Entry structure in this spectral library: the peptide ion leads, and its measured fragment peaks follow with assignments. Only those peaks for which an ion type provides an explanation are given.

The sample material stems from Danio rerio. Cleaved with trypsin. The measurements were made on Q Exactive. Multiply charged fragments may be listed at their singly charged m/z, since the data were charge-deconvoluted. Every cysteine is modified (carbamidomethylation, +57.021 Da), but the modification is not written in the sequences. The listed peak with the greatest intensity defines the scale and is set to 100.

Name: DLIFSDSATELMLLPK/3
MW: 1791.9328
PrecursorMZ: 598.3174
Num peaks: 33
102.06 11 imm(E)
104.05 7 imm(M)
120.08 75 imm(F)
129.10 17 y1-18
130.09 8 y1-17
147.11 20 y1
201.12 100 a2
203.07 5 SD internal
203.10 4 TE-28 internal
207.11 8 FS-28 internal
211.14 4 LP internal
215.14 4 EL-28 internal
217.14 4 LM-28 internal
226.15 10 y2-18
229.12 59 b2
231.10 7 TE internal
233.16 17 IF-28 internal
235.11 8 FS internal
243.13 5 EL internal
244.17 75 y2
245.13 8 LM internal
261.16 7 IF internal
332.12 4 FSD-18 internal
342.20 17 b3
344.18 4 TEL internal
350.13 5 FSD internal
357.25 19 y3
358.21 6 LML internal
470.33 8 y4
601.37 18 y5
714.46 22 y6
843.51 7 y7
944.55 12 y8
Assignment confidence: confident